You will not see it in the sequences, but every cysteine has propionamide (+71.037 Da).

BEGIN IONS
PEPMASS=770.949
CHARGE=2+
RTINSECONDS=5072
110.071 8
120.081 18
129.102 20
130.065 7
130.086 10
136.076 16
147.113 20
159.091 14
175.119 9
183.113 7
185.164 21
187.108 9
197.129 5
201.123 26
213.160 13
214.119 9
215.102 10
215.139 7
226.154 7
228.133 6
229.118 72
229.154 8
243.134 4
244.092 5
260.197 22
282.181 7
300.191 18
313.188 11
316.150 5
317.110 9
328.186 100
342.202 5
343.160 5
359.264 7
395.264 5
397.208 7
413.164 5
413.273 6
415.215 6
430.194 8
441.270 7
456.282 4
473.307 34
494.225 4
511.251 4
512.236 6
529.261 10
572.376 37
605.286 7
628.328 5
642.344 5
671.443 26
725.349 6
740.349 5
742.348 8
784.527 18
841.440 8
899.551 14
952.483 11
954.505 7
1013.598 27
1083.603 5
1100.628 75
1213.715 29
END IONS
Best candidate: LDVLSNDLVVNVLK 99%
Modified residues: none
Calculated mass: 1539.8872 Da
Intensity explained: 75%
Order not fixed by the main ion series: L1-D2
Fragment annotation:
129.102,y(1)-H2O
130.086,y(1)-NH3
147.113,y(1)
185.164,int(VL-CO)
187.108,int(DV-CO)
201.123,a(2)
213.160,int(VL)
214.119,int(VN)
215.102,int(DV)
229.118,b(2)
260.197,y(2)
300.191,a(3)
313.188,int(VVN)
317.110,int(SND)
328.186,b(3)
343.160,int(NDL)
359.264,y(3)
413.273,a(4)
415.215,int(DVLS)
430.194,int(LSND)
441.270,b(4)
456.282,y(4)-NH3
473.307,y(4)
572.376,y(5)
642.344,b(6)
671.443,y(6)
740.349,b(7)-NH3
784.527,y(7)
899.551,y(8)
1013.598,y(9)
1083.603,y(10)-NH3
1100.628,y(10)
1213.715,y(11)

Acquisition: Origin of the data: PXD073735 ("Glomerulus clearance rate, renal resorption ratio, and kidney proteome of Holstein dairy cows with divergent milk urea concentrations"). Taxon: Bos taurus. Recorded for this sample: strain: German Holstein; material: kidney cortex and medulla; medium: total mixed ration, 15% crude protein. Protease used: trypsin. Spectrometer: Q Exactive HF.